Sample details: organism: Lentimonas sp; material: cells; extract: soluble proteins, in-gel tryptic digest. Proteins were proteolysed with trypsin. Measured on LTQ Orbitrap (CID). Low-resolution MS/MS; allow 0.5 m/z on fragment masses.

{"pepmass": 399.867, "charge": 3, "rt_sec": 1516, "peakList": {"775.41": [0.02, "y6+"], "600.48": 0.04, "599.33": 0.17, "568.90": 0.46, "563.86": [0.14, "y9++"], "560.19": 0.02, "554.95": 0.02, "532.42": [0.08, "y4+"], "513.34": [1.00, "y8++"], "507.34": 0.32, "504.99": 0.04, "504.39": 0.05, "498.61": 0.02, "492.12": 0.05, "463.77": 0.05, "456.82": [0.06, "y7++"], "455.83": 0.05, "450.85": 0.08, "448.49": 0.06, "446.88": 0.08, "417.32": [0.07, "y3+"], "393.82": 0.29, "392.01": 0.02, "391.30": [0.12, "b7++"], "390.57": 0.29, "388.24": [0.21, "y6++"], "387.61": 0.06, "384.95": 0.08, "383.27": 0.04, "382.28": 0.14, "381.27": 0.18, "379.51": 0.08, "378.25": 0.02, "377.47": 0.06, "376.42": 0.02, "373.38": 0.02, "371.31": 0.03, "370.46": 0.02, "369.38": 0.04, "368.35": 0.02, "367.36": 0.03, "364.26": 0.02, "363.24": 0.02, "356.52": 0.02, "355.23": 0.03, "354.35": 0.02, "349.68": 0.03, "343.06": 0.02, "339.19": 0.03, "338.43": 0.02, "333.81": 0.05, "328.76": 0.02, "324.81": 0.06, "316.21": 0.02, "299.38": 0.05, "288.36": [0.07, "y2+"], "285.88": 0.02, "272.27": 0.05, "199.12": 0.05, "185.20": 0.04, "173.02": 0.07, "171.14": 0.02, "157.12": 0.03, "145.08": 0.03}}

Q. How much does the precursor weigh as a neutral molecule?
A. By the relation M = (m/z − 1.00728) × 3, M is 1196.579 Da.

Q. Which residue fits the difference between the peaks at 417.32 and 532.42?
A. Delta = 115.10; match: aspartate (D) (residue mass 115.03).

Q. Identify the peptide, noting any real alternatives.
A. ATLHNEDEIR
Probability correct: 99%

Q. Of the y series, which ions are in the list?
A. y2, y3, y4, y6, y7, y8 and y9.

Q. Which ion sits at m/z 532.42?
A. mz=532.42; ion=y4+; description=the last 4 residues (DEIR), charge 1+